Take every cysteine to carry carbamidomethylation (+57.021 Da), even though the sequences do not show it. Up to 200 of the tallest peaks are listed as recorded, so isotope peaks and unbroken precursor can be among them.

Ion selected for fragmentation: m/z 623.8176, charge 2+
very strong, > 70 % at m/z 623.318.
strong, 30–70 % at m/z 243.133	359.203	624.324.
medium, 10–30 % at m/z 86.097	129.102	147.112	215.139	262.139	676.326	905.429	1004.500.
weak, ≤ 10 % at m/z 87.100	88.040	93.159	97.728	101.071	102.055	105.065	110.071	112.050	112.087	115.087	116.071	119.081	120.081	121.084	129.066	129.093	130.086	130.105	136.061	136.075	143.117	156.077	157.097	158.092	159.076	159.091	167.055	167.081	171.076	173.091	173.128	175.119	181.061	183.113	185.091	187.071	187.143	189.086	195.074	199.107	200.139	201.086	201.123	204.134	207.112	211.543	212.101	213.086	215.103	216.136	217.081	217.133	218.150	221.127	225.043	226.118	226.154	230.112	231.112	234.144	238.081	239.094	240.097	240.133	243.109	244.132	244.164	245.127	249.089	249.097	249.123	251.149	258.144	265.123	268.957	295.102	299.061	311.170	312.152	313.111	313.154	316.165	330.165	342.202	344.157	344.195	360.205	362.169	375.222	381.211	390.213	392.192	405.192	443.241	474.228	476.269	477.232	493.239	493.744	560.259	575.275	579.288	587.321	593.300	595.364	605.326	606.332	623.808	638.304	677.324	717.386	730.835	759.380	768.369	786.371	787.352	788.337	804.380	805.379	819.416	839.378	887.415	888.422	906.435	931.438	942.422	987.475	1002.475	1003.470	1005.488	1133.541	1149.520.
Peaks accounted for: 86.097 is immonium L/I | 87.100 is immonium L/I iso1 | 88.040 is immonium D | 101.071 is immonium Q | 102.055 is immonium E | 112.087 is immonium R-NH3 | 157.097 is internal-PS-CO | 158.092 is y1-NH3 | 167.081 is internal-PS-H2O | 173.128 is internal-VT-CO | 175.119 is y1 | 183.113 is internal-VT-H2O | 185.091 is internal-PS | 189.086 is internal-TD-CO | 201.123 is internal-VT | 212.101 is internal-TQ-H2O | 213.086 is internal-DP | 215.139 is a2 | 217.081 is internal-TD | 230.112 is internal-TQ | 243.133 is b2 | 245.127 is y2-NH3 | 330.165 is internal-EVT | 342.202 is b3 | 359.203 is y3 | 360.205 is y3 iso1 | 474.228 is y4 | 575.275 is y5 | 676.326 is y6 | 677.324 is y6 iso1 | 786.371 is y7-H2O | 787.352 is y7-NH3 | 804.380 is y7 | 805.379 is y7 iso1 | 887.415 is y8-H2O | 888.422 is y8-H2O iso1 | 905.429 is y8 | 906.435 is y8 iso1 | 987.475 is y9-NH3 | 1004.500 is y9 | 1133.541 is y10
Candidates:
* LEVTQTTDPSR (almost certain)
Modifications: none
Cleavages seen: 9 of 10
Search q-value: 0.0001
Neutral mass: 1245.621 Da
Order not shown by the fragments: P9-S10

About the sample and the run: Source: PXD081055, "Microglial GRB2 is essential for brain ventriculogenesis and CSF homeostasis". Source species: Mus musculus. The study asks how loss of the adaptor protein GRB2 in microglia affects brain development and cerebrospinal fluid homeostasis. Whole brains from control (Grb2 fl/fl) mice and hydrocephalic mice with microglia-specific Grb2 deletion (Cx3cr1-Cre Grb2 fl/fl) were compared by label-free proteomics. Sample details: material: whole brain; genotype: microglia-specific Grb2 knockout (Cx3cr1-Cre Grb2 fl/fl); health: hydrocephalus. Proteins were subjected to digestion with trypsin. How were the spectra acquired? On Q Exactive Plus, using HCD.